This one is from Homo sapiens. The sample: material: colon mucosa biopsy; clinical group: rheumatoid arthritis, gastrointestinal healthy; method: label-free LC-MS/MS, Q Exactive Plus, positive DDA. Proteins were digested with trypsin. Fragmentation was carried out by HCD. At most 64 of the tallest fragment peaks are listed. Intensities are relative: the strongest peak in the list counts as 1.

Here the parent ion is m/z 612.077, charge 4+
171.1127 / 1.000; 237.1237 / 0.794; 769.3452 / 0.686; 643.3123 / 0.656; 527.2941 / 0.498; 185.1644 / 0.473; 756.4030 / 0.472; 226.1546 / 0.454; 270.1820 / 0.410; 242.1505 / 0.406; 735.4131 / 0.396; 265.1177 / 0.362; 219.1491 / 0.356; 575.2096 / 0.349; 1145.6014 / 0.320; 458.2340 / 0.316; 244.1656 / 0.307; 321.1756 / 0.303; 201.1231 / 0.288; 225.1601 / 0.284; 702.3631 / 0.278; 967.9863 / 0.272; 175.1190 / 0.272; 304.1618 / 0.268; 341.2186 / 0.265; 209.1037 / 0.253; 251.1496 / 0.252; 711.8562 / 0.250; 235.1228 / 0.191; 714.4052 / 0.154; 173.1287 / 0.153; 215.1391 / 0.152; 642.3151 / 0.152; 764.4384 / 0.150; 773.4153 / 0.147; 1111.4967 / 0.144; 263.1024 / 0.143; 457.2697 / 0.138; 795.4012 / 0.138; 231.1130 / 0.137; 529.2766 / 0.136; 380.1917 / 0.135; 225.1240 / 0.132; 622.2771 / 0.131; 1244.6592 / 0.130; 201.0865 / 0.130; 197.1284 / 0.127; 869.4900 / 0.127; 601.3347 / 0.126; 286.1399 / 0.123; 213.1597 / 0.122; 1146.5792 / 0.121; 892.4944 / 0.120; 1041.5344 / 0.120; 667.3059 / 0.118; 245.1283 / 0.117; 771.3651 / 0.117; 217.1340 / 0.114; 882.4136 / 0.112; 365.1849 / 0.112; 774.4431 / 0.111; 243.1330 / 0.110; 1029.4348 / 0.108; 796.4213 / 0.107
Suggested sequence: VAVIQFSDDPKVEFLLNAHSSK with an M+1 precursor, very likely
Mods: none | Formula: C111H174N28O34 | Theoretical neutral mass: 2443.2747 Da | Explained intensity: 30% | Bond coverage: 11 of 21 | Protein match: Collagen alpha-3(VI) chain (COL6A3, P12111) | Location: 1271-1292 | Residues whose order the peaks leave open: V1-A2, I4-D9, P10-K11, E13-F14, S20-K22
Assigned peaks: b2 171.1127, b3 270.1820, y3 321.1756, VIQ internal 341.2186, y4 458.2340, y5 529.2766, PKVEF internal 601.3347, y6 643.3123, y13^2 735.4131, y7 756.4030, y8 869.4900, b16-18^2 892.4944, y10 1145.6014, y11 1244.6592